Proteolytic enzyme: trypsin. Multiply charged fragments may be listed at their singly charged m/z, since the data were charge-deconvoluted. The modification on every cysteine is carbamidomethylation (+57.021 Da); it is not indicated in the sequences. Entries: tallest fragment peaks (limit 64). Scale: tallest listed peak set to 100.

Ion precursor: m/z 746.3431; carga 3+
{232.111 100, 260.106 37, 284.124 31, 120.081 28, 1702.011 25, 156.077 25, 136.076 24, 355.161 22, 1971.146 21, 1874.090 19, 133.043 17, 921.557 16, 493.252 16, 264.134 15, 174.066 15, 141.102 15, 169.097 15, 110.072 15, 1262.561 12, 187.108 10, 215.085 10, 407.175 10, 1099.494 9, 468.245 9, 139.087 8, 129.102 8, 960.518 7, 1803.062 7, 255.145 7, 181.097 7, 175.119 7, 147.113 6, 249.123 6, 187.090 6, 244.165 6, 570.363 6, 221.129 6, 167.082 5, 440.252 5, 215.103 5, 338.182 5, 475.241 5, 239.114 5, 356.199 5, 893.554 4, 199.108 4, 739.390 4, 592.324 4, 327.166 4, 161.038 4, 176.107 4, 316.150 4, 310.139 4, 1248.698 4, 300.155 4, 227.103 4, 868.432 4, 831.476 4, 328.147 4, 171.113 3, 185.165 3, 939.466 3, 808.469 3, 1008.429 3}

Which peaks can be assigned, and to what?
y1 +H 156.077 | y2 +V 255.145 | y4 +HT 493.252 | y5 +V 592.324 | y6 +F 739.390 | y7 +E 868.432 | y8 +A 939.466 | y9 +C 1099.494 | y10 +Y 1262.561 | b2 +CV 260.106 | b3 +F 407.175 | y3-H2O 338.182 | y4-H2O 475.241 | a1 133.043 | a2 232.111 | int. PA-CO 141.102 | int. PA 169.097 | int. TP-CO 171.113 | int. TP-H2O 181.097 | int. TP 199.108 | int. FT-CO 221.129 | int. HT 239.114 | int. FT 249.123 | int. PAD 284.124 | int. DAL 300.155 | int. PADA 355.161 | int. PADAL 468.245 | imm H 110.072 | imm F 120.081 | imm Y 136.076

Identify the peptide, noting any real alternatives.
CVFTPADALYCAEFVHTVH (very high, 99%)